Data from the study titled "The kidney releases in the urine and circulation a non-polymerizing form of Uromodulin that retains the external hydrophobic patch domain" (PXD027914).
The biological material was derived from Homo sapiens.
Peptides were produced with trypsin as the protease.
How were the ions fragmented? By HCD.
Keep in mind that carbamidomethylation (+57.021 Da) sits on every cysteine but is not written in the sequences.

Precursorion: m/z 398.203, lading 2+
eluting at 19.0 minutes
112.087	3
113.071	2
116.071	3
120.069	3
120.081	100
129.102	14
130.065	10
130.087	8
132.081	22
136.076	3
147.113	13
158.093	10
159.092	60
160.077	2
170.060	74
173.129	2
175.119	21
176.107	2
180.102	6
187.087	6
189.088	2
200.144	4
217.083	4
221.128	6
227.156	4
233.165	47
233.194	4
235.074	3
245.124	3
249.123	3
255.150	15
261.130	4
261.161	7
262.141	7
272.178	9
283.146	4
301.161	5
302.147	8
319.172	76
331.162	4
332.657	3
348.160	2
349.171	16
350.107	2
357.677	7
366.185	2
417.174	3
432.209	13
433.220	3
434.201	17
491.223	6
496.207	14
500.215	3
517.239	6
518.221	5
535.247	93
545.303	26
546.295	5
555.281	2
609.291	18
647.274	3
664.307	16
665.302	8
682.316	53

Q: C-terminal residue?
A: That is arginine (R).

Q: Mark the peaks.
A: 120.081 imm(F) | 535.247 y5 | 319.172 y3 | 682.316 y6 | 233.165 a2 | 175.119 y1 | 434.201 y4 | 664.307 y6-H2O | 158.093 y1-NH3 | 302.147 y3-NH3 | 261.161 b2 | 221.128 int. FT-CO | 517.239 y5-H2O | 518.221 y5-NH3 | 301.161 y3-H2O | 217.083 int. TD | 245.124 y2-NH3 | 417.174 y4-NH3 | 249.123 int. FT | 112.087 imm(R-NH3) | 332.657 y6-H2O++ | 189.088 int. TD-CO

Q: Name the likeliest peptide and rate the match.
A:
#1 IFTDGSR, confident, 99%